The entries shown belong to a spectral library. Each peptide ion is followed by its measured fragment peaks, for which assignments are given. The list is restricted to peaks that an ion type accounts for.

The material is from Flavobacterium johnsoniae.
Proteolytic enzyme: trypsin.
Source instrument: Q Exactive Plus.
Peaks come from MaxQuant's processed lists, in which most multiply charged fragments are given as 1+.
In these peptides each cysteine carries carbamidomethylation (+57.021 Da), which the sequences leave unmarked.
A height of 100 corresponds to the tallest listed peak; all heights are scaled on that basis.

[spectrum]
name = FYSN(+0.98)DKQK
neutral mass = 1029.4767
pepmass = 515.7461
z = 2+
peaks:
84.081 (14) (K-NH3 immonium)
120.081 (75) (F immonium)
129.102 (26) (y1-H2O)
136.076 (71) (Y immonium)
147.113 (13) (y1)
257.160 (15) (y2-H2O)
283.144 (100) (a2)
311.139 (13) (b2)
360.680 (7) (y6++)
403.267 (7) (y3)
518.292 (11) (y4)
633.316 (9) (y5)
720.352 (83) (y6)
883.408 (10) (y7)
Estimated confidence: 0.99